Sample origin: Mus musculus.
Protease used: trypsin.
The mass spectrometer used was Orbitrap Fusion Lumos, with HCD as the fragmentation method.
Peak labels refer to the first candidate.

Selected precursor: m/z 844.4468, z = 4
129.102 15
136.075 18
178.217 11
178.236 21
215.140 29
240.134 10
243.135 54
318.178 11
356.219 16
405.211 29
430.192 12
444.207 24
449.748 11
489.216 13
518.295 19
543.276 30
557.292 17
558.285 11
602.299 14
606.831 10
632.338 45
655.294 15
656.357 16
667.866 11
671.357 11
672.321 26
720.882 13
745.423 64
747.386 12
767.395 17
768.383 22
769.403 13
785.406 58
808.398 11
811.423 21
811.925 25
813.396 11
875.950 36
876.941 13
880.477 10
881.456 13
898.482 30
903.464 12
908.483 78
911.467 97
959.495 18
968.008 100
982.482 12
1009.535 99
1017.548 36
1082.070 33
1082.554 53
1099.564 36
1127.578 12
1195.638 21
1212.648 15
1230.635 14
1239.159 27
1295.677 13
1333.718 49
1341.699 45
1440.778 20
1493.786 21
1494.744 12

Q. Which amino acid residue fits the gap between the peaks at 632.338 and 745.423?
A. The gap is 113.085, which matches leucine or isoleucine (L/I), residue mass 113.084.

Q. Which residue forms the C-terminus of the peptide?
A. It is lysine (K).

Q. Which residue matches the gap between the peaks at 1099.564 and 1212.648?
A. Gap of 113.084 observed, consistent with residue mass 113.084 for leucine or isoleucine (L/I).

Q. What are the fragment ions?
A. 318.178 y_3, 405.211 y_4, 518.295 y_5, 632.338 y_6, 745.423 y_7, 908.483 y_8, 1009.535 y_9, 1333.718 y_12, 747.386 y_13^2+, 811.423 y_14^2+, 875.950 y_15^2+, 911.467 y_16^2+, 968.008 y_17^2+, 1017.548 y_18^2+, 1082.070 y_19^2+, 1195.638 y_22^2+, 1239.159 y_23^2+, 1295.677 y_24^2+, 243.135 b_2, 356.219 b_3, 558.285 b_5, 672.321 b_6, 785.406 b_7, 898.482 b_8, 1099.564 b_11, 1212.648 b_12, 1341.699 b_13, 1440.778 b_14, 129.102 y_1-H2O, 959.495 y_17-NH3^2+, 1230.635 y_23-NH3^2+, 655.294 b_6-NH3, 767.395 b_7-H2O, 768.383 b_7-NH3, 880.477 b_8-H2O, 881.456 b_8-NH3, 1082.554 b_11-NH3, 215.140 a_2, 430.192 int. LSDN, 489.216 int. AEKC(+57.02), 136.075 Y immonium, 811.925 y_14^2+ 13C

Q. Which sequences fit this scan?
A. LELSDNIISGGLEVLAEKC(+57.02)PNLTYLNLSGNK
Certainty: secure
Alternatives: nothing close

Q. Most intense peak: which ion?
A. You are looking at y_17^2+ at m/z 968.008, which corresponds to the last 17 residues (LAEKCPNLTYLNLSGNK), charge 2+.